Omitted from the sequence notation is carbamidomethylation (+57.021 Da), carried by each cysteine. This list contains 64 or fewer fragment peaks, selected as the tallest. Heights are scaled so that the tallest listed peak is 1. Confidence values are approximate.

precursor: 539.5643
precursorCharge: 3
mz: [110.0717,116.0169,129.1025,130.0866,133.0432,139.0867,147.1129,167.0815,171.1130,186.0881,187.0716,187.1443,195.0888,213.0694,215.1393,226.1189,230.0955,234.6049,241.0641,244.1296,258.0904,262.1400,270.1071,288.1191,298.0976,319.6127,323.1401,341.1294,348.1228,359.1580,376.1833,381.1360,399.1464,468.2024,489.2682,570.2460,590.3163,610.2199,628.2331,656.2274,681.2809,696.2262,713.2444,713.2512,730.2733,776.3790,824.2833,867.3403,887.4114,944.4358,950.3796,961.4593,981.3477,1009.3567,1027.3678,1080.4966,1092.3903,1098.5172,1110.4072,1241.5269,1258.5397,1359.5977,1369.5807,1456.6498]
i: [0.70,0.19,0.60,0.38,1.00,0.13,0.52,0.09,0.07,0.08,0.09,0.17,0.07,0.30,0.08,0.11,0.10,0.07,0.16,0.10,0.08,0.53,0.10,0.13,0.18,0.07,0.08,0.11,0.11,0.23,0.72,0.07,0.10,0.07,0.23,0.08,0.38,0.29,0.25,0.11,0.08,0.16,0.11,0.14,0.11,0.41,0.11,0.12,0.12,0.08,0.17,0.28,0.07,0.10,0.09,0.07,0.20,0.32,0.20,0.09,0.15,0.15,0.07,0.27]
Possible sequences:
1. CPTCHGQGETINDK (99%)
Modifications: only the fixed ones
Elemental formula: C63H101N21O25S2
Calculated monoisotopic mass: 1615.6719 Da
Error: -0.5 ppm
Explained intensity: 78%
Backbone bonds with an ion: 12 of 13
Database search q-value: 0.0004
Residues the ladder does not order: G8-E9
Labelled peaks:
mz,ion
147.1129,y1
262.1400,y2
376.1833,y3
489.2682,y4
590.3163,y5
776.3790,y7
961.4593,y9
1098.5172,y10
1258.5397,y11
1359.5977,y12
1456.6498,y13
258.0904,b2
656.2274,b5
713.2512,b6
1027.3678,b9
129.1025,y1-H2O
130.0866,y1-NH3
244.1296,y2-H2O
359.1580,y3-NH3
887.4114,y8-NH3
944.4358,y9-NH3
341.1294,b3-H2O
319.6127,b5-H2O^2
348.1228,b6-H2O^2
824.2833,b7-NH3
1009.3567,b9-H2O
1110.4072,b10-H2O
133.0432,a1
230.0955,a2
628.2331,a5
186.0881,internal GQ
187.0716,internal GE
187.1443,internal TI-CO
195.0888,internal HG
215.1393,internal TI
270.1071,internal GET-H2O
288.1191,internal GET
298.0976,internal CH
381.1360,internal TCH-H2O
399.1464,internal TCH
681.2809,internal PTCHGQ
110.0717,Imm-H

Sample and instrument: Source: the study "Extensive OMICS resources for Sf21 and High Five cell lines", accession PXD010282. Species listed for the study: Spodoptera frugiperda and Trichoplusia ni. Sample details: strain: Sf21; material: cells; extract: tryptic peptides, high pH reversed-phase prefractionated; method: MaxQuant Andromeda peak list, HCD FTMS. Protease used: trypsin. These are deconvoluted peaks, so an ion of higher charge, the precursor included, can appear at its 1+ m/z.